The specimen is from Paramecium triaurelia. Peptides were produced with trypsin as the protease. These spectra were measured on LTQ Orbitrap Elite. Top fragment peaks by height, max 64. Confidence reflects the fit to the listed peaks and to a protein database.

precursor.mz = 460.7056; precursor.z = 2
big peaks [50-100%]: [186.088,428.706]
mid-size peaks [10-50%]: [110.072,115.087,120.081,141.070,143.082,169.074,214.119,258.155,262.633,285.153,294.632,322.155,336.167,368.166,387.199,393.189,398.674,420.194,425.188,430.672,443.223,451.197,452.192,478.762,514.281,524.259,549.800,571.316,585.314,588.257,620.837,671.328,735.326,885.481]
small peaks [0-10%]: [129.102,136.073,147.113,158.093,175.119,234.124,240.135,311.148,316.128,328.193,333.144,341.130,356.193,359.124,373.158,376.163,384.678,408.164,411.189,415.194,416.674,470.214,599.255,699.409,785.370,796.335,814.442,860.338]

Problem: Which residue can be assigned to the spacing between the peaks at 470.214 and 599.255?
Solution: The difference is 129.041, which corresponds to glutamate (E), residue mass 129.043.

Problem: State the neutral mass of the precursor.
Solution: Evaluating 2 × (m/z − 1.00728) gives 919.397 Da.

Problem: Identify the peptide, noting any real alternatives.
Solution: ANFHEM[+15.9949]R, 0.99

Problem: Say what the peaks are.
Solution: 110.072 (immonium H) | 120.081 (immonium F) | 158.093 (a2) | 175.119 (y1) | 186.088 (b2) | 258.155 (y2-CH4SO) | 262.633 (y4-CH4SO(2+)) | 294.632 (y4(2+)) | 316.128 (b3-NH3) | 322.155 (y2) | 336.167 (y5-CH4SO(2+)) | 368.166 (y5(2+)) | 387.199 (y3-CH4SO) | 393.189 (y6-CH4SO(2+)) | 416.674 (y6-NH3(2+)) | 425.188 (y6(2+)) | 428.706 (prec-CH4SO(2+)) | 451.197 (y3) | 452.192 (prec-NH3(2+)) | 470.214 (b4) | 524.259 (y4-CH4SO) | 588.257 (y4) | 599.255 (b5) | 671.328 (y5-CH4SO) | 735.326 (y5) | 785.370 (y6-CH4SO)

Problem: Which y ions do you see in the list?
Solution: y1, y2, y3, y4, y5 and y6.